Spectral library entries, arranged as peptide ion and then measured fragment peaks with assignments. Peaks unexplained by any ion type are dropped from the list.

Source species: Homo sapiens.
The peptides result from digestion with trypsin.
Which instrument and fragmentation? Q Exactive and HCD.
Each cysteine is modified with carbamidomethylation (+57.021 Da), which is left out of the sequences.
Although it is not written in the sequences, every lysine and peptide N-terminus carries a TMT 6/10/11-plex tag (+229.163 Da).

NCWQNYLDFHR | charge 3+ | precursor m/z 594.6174
504.244 100 (b2+)
159.092 85 (W immonium)
459.247 65 (y3+)
476.249 50 (a2+)
136.076 48 (Y immonium)
344.213 45 (b1+)
175.119 45 (y1+)
574.274 44 (y4+)
687.358 33 (y5+)
230.170 25 (tag ion)
662.330 25 (a3+)
690.323 24 (b3+)
932.425 22 (b5+)
818.382 19 (b4+)
285.134 15 (internal FH)
964.462 15 (y7+)
312.178 14 (y2+)
850.421 14 (y6+)
295.152 12 (y2-NH3+)
120.081 10 (F immonium)
947.439 8 (y7-NH3+)
442.221 8 (y3-NH3+)
316.219 8 (a1+)
158.093 7 (y1-NH3+)
915.401 6 (b5-NH3+)
557.247 6 (y4-NH3+)
400.161 6 (internal DFH)
257.140 6 (internal FH-CO)
904.428 5 (a5+)
790.385 4 (a4+)
133.043 4 (C(cam) immonium)
Reliability: confident

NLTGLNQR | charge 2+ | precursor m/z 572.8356
230.170 100 (tag ion)
615.366 58 (b4+)
175.119 46 (y1+)
344.213 39 (b1+)
728.450 25 (b5+)
700.455 22 (a5+)
457.297 20 (b2+)
558.344 19 (b3+)
688.375 16 (y6+)
842.497 16 (b6+)
429.302 15 (a2+)
801.460 13 (y7+)
400.193 12 (y3-NH3+)
587.328 12 (y5+)
158.092 12 (y1-NH3+)
564.326 12 (precursor-NH3++)
303.178 7 (y2+)
316.219 5 (a1+)
671.352 4 (y6-NH3+)
563.831 4 (precursor-H2O++)
286.151 4 (y2-NH3+)
825.462 4 (b6-NH3+)
Reliability: confident

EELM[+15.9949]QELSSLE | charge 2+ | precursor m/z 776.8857
601.339 100 (b3+)
748.375 88 (b4+)
230.170 75 (tag ion)
1005.477 46 (b6+)
488.255 45 (b2+)
941.478 37 (b6-CH4SO+)
684.377 33 (b4-CH4SO+)
876.432 24 (b5+)
812.436 21 (b5-CH4SO+)
261.145 19 (y2+)
148.060 18 (y1+)
359.213 13 (b1+)
1054.563 11 (b7-CH4SO+)
573.346 10 (a3+)
Reliability: confident

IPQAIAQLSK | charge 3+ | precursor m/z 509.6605
639.403 100 (b4+)
463.307 91 (y2+)
343.254 64 (b1+)
568.365 55 (b3+)
576.392 41 (y3+)
230.170 39 (tag ion)
376.275 34 (y1+)
315.259 19 (a1+)
611.408 18 (a4+)
775.489 17 (y5+)
752.487 14 (b5+)
687.426 12 (y4-NH3+)
823.523 11 (b6+)
704.450 10 (y4+)
200.103 10 (internal QA)
297.155 10 (internal PQA)
226.118 10 (internal PQ)
540.372 6 (a3+)
410.239 4 (internal PQAI)
185.128 4 (internal AI)
440.308 3 (b2+)
343.723 2 (y4-H2O++)
157.133 2 (internal AI-CO)
232.157 2 (y2++)
724.490 2 (a5+)
951.581 2 (b7+)
445.298 2 (y2-H2O+)
686.434 2 (y4-H2O+)
758.461 2 (y5-NH3+)
313.187 1 (internal QAI)
558.380 1 (y3-H2O+)
Reliability: confident

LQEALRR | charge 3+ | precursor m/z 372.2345
175.119 100 (y1+)
343.254 70 (b1+)
471.313 58 (b2+)
230.170 55 (tag ion)
258.174 52 (y4++)
427.278 48 (y3-NH3+)
600.355 47 (b3+)
498.314 35 (y4-NH3+)
314.193 32 (y2-NH3+)
315.259 31 (a1+)
627.357 19 (y5-NH3+)
572.359 18 (a3+)
671.390 15 (b4+)
583.328 14 (b3-NH3+)
158.092 13 (y1-NH3+)
157.133 12 (internal AL-CO)
515.340 12 (y4+)
755.414 11 (y6-NH3+)
386.723 10 (y6++)
157.108 10 (y1-H2O+)
258.107 9 (internal QE)
454.286 5 (b2-NH3+)
470.270 5 (internal EALR)
443.318 5 (a2+)
331.220 4 (y2+)
366.558 4 (precursor-NH3+++)
378.211 4 (y6-NH3++)
222.655 4 (y3++)
185.128 3 (internal AL)
Reliability: fairly confident
Competing matches: LQEAIRR: doubtful

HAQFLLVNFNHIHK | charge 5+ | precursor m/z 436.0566
283.666 100 (b3++)
357.200 92 (b4++)
513.335 85 (y2+)
376.275 65 (y1+)
566.325 59 (b3+)
120.081 55 (F immonium)
230.170 49 (tag ion)
713.393 40 (b4+)
438.266 21 (b2+)
367.229 20 (b1+)
626.419 20 (y3+)
826.478 18 (b5+)
413.741 17 (b5++)
569.819 14 (y7++)
252.109 11 (internal NH)
223.155 11 (internal HI-CO)
561.307 10 (y7-NH3++)
382.242 9 (y4++)
257.171 8 (y2++)
495.325 8 (y2-H2O+)
512.798 8 (y6++)
251.150 8 (internal HI)
513.220 7 (internal NFNH)
399.178 7 (internal FNH)
234.123 6 (internal NF-CO)
365.193 6 (internal NHI)
262.119 6 (internal NF)
685.398 5 (a4+)
538.330 3 (a3+)
339.235 2 (a1+)
Reliability: confident